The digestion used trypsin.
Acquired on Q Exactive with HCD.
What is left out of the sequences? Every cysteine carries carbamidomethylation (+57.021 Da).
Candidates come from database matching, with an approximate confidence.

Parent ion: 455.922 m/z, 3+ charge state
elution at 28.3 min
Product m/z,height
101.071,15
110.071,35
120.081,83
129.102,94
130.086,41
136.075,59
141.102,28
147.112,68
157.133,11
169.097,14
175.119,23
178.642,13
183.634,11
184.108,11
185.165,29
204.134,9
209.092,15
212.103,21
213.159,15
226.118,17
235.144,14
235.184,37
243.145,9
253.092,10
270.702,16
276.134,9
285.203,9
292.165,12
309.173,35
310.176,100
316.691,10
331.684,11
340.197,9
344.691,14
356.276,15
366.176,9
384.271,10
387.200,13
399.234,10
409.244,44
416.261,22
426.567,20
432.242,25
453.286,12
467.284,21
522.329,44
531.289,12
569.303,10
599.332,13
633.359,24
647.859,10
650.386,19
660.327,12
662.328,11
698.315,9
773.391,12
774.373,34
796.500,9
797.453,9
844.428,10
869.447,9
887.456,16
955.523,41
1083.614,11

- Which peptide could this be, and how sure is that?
  APNKGTFQIVYK, almost certain, 99%

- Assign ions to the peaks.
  {"147.11": "y1", "310.18": "y2", "409.24": "y3", "522.33": "y4", "650.39": "y5", "797.45": "y6", "399.23": "y6^2+", "955.52": "y8", "1083.61": "y9", "599.33": "y10^2+", "647.86": "y11^2+", "432.24": "y11^3+", "169.10": "b2", "569.30": "b6", "844.43": "b8", "129.10": "y1-18", "130.09": "y1-17", "292.17": "y2-18", "633.36": "y5-17", "226.12": "b5-17^2+", "141.10": "a2", "184.11": "int PN-28", "185.17": "int IV-28", "212.10": "int PN", "213.16": "int IV", "243.15": "int NK", "276.13": "int FQ", "340.20": "int PNK", "101.07": "imm(Q)", "120.08": "imm(F)", "136.08": "imm(Y)"}
Probably co-isolated: RKVLAIDHLNEDQLR (4+, m/z 455.76): y1 175.12, b2 285.20, b3 384.27, y3 416.26, y4 531.29, y5 660.33, y6 774.37, b7 796.50, y7 887.46